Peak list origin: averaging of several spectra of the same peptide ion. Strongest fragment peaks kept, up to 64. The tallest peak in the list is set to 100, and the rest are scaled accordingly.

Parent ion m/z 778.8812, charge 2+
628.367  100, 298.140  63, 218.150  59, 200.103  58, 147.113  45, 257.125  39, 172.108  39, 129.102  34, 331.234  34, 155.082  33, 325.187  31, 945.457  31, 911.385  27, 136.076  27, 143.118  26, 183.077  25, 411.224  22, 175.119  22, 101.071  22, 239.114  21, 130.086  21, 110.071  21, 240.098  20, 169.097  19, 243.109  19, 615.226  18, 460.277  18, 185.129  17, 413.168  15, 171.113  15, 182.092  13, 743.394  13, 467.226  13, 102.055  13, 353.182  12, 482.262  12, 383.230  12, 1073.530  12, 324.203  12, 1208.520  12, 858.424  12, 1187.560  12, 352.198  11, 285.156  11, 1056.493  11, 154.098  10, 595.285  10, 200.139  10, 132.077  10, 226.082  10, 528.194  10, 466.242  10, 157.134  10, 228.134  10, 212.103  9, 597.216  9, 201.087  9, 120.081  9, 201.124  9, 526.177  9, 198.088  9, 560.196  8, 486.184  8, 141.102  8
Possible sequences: {"QAGLNQSDDPAEIAK": "99%"}
PTMs: none | Cleavages seen: 11 of 14 | From protein: Leu/Ile/Val-binding protein (livJ, P0AD96) | Location: 311-325
Peak identities:
628.367  100 y6, 298.140  63 PAE internal, 218.150  59 y2, 200.103  58 b2, 147.113  45 y1, 257.125  39 b3, 172.108  39 a2, 129.102  34 y1-H2O, 331.234  34 y3, 155.082  33 ?, 325.187  31 ?, 945.457  31 y9, 911.385  27 b9-H2O, 136.076  27 ?, 143.118  26 GL-CO internal, 183.077  25 b2-NH3, 411.224  22 PAEI internal, 175.119  22 ?, 101.071  22 a1, 239.114  21 b3-H2O, 130.086  21 y1-NH3, 110.071  21 ?, 240.098  20 b3-NH3, 169.097  19 PA internal, 243.109  19 NQ internal, 615.226  18 ?, 460.277  18 y4, 185.129  17 IA internal, 413.168  15 DPAE internal, 171.113  15 GL internal, 182.092  13 b2-H2O, 743.394  13 y7, 467.226  13 b5-NH3, 102.055  13 immonium E, 353.182  12 b4-NH3, 482.262  12 PAEIA internal, 383.230  12 ?, 1073.530  12 ?, 324.203  12 ?, 1208.520  12 b12-H2O, 858.424  12 y8, 1187.560  12 y11, 352.198  11 b4-H2O, 285.156  11 GLN internal, 1056.493  11 y10-NH3, 154.098  10 ?, 595.285  10 b6-NH3, 200.139  10 y2-H2O, 132.077  10 ?, 226.082  10 ?, 528.194  10 ?, 466.242  10 b5-H2O, 157.134  10 IA-CO internal, 228.134  10 LN internal, 212.103  9 ?, 597.216  9 ?, 201.087  9 AE internal, 120.081  9 ?, 201.124  9 y2-NH3, 526.177  9 ?, 198.088  9 ?, 560.196  8 ?, 486.184  8 ?, 141.102  8 PA-CO internal

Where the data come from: The sample originates from Escherichia coli. Frag. method: HCD.